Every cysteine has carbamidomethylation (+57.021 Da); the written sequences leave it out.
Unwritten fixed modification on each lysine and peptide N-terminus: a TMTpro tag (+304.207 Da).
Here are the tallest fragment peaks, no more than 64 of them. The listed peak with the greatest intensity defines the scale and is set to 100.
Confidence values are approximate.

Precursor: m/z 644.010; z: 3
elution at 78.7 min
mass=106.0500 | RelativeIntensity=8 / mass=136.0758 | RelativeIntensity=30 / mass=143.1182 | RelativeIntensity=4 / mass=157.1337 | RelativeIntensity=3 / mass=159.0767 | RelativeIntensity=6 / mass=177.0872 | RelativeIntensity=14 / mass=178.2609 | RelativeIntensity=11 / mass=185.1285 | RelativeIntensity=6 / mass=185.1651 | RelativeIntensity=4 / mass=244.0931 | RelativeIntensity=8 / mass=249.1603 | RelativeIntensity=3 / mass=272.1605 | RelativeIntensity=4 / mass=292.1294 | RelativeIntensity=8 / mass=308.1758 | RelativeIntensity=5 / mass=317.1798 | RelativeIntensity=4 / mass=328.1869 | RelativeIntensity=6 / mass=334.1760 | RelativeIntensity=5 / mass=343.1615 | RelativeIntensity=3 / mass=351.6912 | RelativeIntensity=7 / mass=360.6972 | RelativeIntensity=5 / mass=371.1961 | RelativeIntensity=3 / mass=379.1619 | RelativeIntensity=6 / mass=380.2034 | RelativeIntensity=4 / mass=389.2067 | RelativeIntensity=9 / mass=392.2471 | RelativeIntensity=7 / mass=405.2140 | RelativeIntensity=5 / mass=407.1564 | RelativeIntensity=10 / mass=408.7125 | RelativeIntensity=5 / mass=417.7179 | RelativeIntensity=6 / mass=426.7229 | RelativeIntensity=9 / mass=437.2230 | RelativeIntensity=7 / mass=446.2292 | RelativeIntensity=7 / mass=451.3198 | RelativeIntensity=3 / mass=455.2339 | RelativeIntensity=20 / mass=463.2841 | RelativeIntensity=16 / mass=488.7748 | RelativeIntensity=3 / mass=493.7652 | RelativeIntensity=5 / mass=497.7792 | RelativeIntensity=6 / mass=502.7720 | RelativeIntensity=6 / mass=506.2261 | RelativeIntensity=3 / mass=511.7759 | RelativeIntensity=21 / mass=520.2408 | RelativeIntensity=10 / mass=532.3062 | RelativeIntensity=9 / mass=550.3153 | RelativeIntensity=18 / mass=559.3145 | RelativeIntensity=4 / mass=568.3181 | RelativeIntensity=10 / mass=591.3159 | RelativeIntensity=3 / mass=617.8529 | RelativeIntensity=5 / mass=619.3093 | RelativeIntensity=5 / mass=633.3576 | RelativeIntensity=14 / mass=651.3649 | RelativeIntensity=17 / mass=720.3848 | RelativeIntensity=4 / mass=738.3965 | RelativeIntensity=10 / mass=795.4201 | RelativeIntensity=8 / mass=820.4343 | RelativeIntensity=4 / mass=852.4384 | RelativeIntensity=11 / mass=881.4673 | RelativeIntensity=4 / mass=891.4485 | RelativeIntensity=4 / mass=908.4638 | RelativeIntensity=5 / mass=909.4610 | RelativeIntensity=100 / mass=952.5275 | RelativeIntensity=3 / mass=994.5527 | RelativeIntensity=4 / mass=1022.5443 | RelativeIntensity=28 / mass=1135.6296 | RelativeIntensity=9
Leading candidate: SASTSGGGILVDAGYLAS
Reliability: 99%
Modifications: only the fixed ones | Elemental formula: C77[13C]7H137N19[15N]2O30 | Theoretical neutral mass: 1929.0016 Da | Share of listed intensity explained: 64% | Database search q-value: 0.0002 | Protein match: Carbonyl reductase [NADPH] 2 (Cbr2, P08074) | Species: Mus musculus | Measured neutral mass: 1929.008 Da | Order taken from the database: V11-L16
Peak annotations: y1 106.0500, imm Y 136.0758, internal-LA-CO 157.1337, y2-H2O 159.0767, y2 177.0872, internal-LA 185.1285, internal-DAG 244.0931, y3-H2O 272.1605, internal-AGY 292.1294, internal-LVD 328.1869, internal-GYL 334.1760, internal-VDAG 343.1615, b1 392.2471, internal-AGYL 405.2140, internal-DAGY 407.1564, b2 463.2841, b3-H2O 532.3062, b3 550.3153, b4-H2O 633.3576, b4 651.3649, b5-H2O 720.3848, b5 738.3965, b6 795.4201, b7 852.4384, a8 881.4673, b8-H2O 891.4485, b8 909.4610, a9 994.5527, b9 1022.5443, b10 1135.6296

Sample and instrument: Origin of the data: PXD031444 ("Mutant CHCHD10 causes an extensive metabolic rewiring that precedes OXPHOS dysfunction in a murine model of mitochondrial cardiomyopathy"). The sample is from Mus musculus. Sample details: material: heart. Proteins were subjected to digestion with trypsin. Instrument and fragmentation method: Orbitrap Fusion Lumos, HCD.